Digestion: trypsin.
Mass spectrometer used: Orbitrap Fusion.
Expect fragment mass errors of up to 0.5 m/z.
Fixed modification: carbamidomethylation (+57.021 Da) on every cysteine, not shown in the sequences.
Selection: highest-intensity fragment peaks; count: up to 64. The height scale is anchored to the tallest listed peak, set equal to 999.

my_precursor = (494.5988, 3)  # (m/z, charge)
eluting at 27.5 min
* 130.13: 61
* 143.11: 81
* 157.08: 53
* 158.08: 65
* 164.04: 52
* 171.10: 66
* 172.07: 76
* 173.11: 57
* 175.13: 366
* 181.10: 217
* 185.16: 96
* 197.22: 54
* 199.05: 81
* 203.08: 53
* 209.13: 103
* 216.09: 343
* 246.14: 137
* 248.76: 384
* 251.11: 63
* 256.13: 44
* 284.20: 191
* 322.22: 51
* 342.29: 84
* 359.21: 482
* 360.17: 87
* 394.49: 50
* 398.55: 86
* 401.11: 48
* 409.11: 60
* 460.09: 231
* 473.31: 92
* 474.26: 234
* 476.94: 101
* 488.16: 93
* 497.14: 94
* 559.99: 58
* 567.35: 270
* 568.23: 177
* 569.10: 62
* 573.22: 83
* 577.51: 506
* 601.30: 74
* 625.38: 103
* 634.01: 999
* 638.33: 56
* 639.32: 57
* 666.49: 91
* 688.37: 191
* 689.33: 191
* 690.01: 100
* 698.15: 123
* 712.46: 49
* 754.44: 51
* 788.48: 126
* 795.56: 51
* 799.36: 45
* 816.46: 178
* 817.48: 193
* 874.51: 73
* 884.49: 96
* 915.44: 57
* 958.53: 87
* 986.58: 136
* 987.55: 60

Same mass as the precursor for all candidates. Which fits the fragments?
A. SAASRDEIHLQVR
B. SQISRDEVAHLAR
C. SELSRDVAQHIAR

SQISRDEVAHLAR, choice B. How many b and y ions does each candidate match? 4 for A, 17 for B and 9 for C.

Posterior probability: 0.99
Explained peaks:
157.08 y1-H2O
158.08 y1-NH3
175.13 y1
199.05 b2-NH3
216.09 b2
246.14 y2
248.76 y4++
284.20 y5++
342.29 y3-NH3
359.21 y3
360.17 y3 isotope
398.55 y7++
567.35 y5
577.51 y10++
634.01 y11++
666.49 y6
698.15 y12++
795.56 y7
799.36 b7-NH3
816.46 b7
915.44 b8
986.58 b9
987.55 b9 isotope